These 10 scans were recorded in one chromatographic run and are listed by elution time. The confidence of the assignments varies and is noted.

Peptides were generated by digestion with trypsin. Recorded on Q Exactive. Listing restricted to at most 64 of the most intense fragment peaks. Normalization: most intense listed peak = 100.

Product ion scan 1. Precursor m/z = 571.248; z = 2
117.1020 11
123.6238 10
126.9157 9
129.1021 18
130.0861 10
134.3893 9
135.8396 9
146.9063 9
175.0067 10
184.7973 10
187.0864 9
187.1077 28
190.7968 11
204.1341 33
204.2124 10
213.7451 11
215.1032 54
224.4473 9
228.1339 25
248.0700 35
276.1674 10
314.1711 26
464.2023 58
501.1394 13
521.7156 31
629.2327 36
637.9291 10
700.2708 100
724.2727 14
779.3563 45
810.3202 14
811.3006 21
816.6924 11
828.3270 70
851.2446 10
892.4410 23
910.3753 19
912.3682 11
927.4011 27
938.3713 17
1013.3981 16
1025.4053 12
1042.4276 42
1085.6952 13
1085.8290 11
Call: VDVQAGGC(+57.02)EGK, carrying a sodium ion in place of a proton (+21.982 Da) at an undetermined site (probable, 90%)
Marked peaks: 700.27 (y_7), 828.33 (y_8), 464.20 (y_9++), 215.10 (b_2), 1042.43 (y_10), 629.23 (y_6), 204.13 (y_2), 521.72 (y_10++), 187.11 (a_2), 927.40 (y_9), 314.17 (b_3), 228.13 (int(VQ)), 811.30 (y_8-NH3), 910.38 (y_9-NH3), 129.10 (y_1-H2O), 938.37 (b_9), 810.32 (y_8-H2O), 1025.41 (y_10-NH3), 130.09 (y_1-NH3)

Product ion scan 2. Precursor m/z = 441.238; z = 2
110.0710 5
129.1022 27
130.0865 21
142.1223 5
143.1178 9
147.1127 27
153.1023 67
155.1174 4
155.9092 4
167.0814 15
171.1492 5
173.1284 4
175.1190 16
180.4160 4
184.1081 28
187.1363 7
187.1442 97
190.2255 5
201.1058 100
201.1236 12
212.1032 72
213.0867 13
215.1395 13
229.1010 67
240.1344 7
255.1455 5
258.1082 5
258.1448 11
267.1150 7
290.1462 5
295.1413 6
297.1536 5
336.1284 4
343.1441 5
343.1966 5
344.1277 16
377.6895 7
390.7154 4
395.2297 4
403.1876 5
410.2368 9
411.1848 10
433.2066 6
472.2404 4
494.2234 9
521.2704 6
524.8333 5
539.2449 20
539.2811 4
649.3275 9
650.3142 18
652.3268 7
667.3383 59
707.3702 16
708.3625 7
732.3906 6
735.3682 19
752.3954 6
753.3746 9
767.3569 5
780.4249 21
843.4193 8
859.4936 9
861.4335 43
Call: no reliable match

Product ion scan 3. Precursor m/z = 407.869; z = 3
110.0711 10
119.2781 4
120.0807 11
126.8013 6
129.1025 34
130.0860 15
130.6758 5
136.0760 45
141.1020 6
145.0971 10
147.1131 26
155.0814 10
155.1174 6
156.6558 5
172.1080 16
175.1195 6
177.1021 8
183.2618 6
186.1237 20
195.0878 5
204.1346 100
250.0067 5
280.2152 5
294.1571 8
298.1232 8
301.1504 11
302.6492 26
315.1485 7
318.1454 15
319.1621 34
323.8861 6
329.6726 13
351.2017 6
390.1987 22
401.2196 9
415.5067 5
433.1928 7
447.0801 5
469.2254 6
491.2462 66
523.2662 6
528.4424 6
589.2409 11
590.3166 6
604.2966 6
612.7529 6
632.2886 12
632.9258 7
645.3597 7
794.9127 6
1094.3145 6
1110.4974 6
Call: (+26.02)-C(+57.02)KPGYVTADGK (probable, 85%)
Marked peaks: 204.13 (y_2), 491.25 (y_5), 136.08 (imm(Y)), 319.16 (y_3), 129.10 (y_1-H2O), 147.11 (y_1), 390.20 (y_4), 186.12 (y_2-H2O), 130.09 (y_1-NH3), 318.15 (int(PGY)), 632.29 (b_5), 301.15 (y_3-H2O), 155.08 (int(PG)), 298.12 (b_2-NH3), 315.15 (b_2), 604.30 (a_5), 469.23 (b_4), 590.32 (y_6)

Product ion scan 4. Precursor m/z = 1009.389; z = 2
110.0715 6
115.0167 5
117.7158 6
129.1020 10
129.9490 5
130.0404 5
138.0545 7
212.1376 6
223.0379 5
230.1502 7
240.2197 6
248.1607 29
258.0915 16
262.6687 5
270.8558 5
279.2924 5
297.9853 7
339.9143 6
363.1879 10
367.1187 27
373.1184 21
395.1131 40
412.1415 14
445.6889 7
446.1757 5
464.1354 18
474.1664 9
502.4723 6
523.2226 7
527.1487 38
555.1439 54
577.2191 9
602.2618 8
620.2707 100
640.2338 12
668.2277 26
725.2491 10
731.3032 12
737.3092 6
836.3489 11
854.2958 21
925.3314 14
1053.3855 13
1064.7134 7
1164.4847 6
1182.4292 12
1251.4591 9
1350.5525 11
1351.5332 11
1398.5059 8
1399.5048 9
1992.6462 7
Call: C(+39.99)GGHC(+57.02)IGEAQESEPC(+57.02)DTK (likely, 70%)
Marked peaks: 620.27 (y_5), 555.14 (b_5), 395.11 (b_4), 527.15 (a_5), 248.16 (y_2), 367.12 (a_4), 668.23 (b_6), 854.30 (b_8), 373.12 (int(PC(+57.02)D)), 258.09 (int(PC(+57.02))), 412.14 (int(GGHC(+57.02))), 925.33 (b_9), 1053.39 (b_10), 640.23 (a_6), 731.30 (y_6-H2O), 1182.43 (b_11), 836.35 (y_7), 1350.55 (y_12), 129.10 (y_1-H2O), 725.25 (b_7), 363.19 (y_3), 1399.50 (b_13 isotope), 1251.46 (b_12-H2O), 474.17 (int(SEPC(+57.02))), 602.26 (y_5-H2O), 1398.51 (b_13), 230.15 (y_2-H2O), 523.22 (y_4), 1164.48 (y_10), 110.07 (imm(H))

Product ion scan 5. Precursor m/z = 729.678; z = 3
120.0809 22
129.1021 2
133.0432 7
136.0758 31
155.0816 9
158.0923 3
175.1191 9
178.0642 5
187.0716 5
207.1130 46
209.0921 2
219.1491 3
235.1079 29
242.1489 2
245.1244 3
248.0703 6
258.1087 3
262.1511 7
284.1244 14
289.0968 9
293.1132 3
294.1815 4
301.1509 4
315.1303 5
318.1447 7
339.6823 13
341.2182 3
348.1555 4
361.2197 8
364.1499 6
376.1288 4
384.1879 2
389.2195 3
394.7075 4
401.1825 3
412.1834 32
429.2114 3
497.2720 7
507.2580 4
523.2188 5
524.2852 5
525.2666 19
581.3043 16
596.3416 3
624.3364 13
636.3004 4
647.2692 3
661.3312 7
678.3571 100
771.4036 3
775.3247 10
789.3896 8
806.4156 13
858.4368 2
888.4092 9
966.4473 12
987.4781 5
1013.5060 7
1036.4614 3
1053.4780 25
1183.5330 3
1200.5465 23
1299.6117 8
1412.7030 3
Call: C(+57.02)GIALDAWMFPVGDEVYSR at M+1 (possible, 40%)
Marked peaks: 136.08 (imm(Y)), 120.08 (imm(F)), 175.12 (y_1), 1299.61 (y_11), 133.04 (a_1), 262.15 (y_2), 1013.51 (y_18++), 524.29 (y_4), 507.26 (y_4-NH3), 636.30 (y_5-NH3), 158.09 (y_1-NH3), 245.12 (y_2-NH3)

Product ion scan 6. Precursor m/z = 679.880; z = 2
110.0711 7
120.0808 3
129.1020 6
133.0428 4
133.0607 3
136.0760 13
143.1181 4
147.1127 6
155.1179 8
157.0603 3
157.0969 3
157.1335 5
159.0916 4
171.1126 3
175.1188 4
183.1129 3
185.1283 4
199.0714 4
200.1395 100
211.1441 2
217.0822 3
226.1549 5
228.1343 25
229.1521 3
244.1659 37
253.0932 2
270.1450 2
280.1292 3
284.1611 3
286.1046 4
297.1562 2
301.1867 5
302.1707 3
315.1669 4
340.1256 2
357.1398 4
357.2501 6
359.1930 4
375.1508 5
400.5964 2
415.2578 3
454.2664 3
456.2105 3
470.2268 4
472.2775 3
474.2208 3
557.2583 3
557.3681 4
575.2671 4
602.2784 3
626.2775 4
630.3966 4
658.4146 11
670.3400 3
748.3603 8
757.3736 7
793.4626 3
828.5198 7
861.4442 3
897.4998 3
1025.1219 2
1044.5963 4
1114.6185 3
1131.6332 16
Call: (+57.02)-GLSSEAVTSLLPK (likely, 70%)
Marked peaks: 200.14 (a_2), 244.17 (y_2), 228.13 (b_2), 1131.63 (y_11), 658.41 (y_6), 828.52 (y_8), 129.10 (y_1-H2O), 357.25 (y_3), 147.11 (y_1), 226.15 (y_2-H2O), 375.15 (int(SSEA)), 359.19 (int(AVTS)), 315.17 (b_3), 199.07 (int(SE-H2O)), 1044.60 (y_10), 557.37 (y_5), 143.12 (int(AV-CO)), 415.26 (int(TSLL)), 602.28 (b_6), 171.11 (int(AV)), 284.16 (int(TSL-H2O)), 217.08 (int(SE)), 302.17 (int(TSL)), 211.14 (int(LP)), 297.16 (b_3-H2O)

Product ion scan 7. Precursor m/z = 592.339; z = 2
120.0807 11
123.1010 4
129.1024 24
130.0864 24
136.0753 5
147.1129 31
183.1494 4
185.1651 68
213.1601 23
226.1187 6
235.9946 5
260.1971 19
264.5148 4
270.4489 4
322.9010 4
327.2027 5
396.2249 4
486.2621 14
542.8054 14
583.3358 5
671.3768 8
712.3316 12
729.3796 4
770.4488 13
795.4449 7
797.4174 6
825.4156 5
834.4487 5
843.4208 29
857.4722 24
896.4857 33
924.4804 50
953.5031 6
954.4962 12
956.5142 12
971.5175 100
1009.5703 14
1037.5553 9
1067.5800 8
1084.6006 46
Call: VLNSVLFELK plus a sodium ion in place of a proton (+21.982 Da), site not determined (probable, 90%)
Marked peaks: 971.52 (y_8), 185.17 (a_2), 924.48 (b_8), 1084.60 (y_9), 896.49 (a_8), 147.11 (y_1), 130.09 (y_1-NH3), 857.47 (y_7), 129.10 (y_1-H2O), 213.16 (b_2), 260.20 (y_2), 542.81 (y_9++), 486.26 (y_8++), 1009.57 (a_9), 770.45 (y_6), 954.50 (y_8-NH3), 120.08 (imm(F)), 1037.56 (b_9), 671.38 (y_5), 1067.58 (y_9-NH3), 953.50 (y_8-H2O), 583.34 (p-H2O++), 327.20 (b_3), 396.22 (b_4-H2O)

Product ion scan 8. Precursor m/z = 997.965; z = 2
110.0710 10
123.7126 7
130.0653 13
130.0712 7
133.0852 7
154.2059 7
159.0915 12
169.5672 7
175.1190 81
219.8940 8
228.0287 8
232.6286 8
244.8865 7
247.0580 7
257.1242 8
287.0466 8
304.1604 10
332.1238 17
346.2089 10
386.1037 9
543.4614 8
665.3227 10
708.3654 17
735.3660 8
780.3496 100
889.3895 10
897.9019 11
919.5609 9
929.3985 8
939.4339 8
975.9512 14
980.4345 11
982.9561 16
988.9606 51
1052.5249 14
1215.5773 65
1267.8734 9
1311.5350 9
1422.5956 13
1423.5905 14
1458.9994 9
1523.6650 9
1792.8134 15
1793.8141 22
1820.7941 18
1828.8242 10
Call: LSQQVSDYLSTFNWER with a sodium ion in place of a proton (+21.982 Da); the site is not settled (possible, 40%)
Marked peaks: 780.35 (b_7), 175.12 (y_1), 1215.58 (y_9), 988.96 (p-H2O++), 1793.81 (a_15 isotope), 1820.79 (b_15), 1792.81 (a_15), 1423.59 (y_11-NH3 isotope), 1052.52 (y_8), 1422.60 (y_11-NH3), 159.09 (imm(W)), 897.90 (y_14++), 304.16 (y_2), 889.39 (y_14-NH3++), 939.43 (y_7), 257.12 (int(QQ))

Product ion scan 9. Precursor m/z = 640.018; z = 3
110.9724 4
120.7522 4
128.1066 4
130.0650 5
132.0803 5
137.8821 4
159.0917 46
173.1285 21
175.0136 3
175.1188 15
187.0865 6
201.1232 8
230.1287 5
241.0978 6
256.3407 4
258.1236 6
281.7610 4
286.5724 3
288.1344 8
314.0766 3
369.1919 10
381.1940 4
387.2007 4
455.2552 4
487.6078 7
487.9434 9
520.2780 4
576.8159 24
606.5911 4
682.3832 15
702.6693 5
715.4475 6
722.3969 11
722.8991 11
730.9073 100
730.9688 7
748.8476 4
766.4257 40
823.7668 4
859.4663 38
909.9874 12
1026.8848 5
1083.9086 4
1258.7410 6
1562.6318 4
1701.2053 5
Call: VTWAPPSSIELTNLLVR, carrying a sodium ion in place of a proton (+21.982 Da) at an undetermined site (possible, 40%)
Marked peaks: 730.91 (y_13++), 159.09 (imm(W)), 766.43 (y_14++), 859.47 (y_15++), 173.13 (a_2), 175.12 (y_1), 682.38 (y_12++), 909.99 (y_16++), 722.90 (y_13-NH3++ isotope), 722.40 (y_13-NH3++), 369.19 (b_3-H2O), 288.13 (int(TW)), 201.12 (b_2), 258.12 (int(WA)), 715.45 (y_6), 230.13 (int(WA-CO)), 387.20 (b_3)

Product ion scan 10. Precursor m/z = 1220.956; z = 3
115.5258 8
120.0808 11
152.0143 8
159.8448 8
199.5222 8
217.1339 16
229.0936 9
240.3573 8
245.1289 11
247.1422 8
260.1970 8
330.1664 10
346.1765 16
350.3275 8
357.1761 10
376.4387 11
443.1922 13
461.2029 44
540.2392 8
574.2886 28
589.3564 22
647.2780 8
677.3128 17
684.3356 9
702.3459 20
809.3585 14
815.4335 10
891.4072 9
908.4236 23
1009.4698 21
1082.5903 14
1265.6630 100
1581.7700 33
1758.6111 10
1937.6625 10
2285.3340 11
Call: NNQN(+0.98)SIHVTPTFQVPFTDLQIPSYTLDLSEIK (likely, 65%); else NN(+0.98)QNSIHVTPTFQVPFTDLQIPSYTLDLSEIK (unlikely, 10%); else NNQ(+0.98)NSIHVTPTFQVPFTDLQIPSYTLDLSEIK (unlikely, 10%)
Marked peaks, taking the likeliest candidate: 1265.66 (y_11), 461.20 (int(PFTD)), 1581.77 (b_14), 574.29 (int(PFTDL)), 908.42 (b_8), 589.36 (y_5), 1009.47 (b_9), 702.35 (int(PFTDLQ)), 677.31 (int(PSYTLD)), 346.18 (int(PTF)), 217.13 (int(PF-CO)), 809.36 (b_7), 245.13 (int(PF)), 120.08 (imm(F)), 330.17 (int(TDL)), 357.18 (int(DLQ)), 229.09 (b_2), 260.20 (y_2)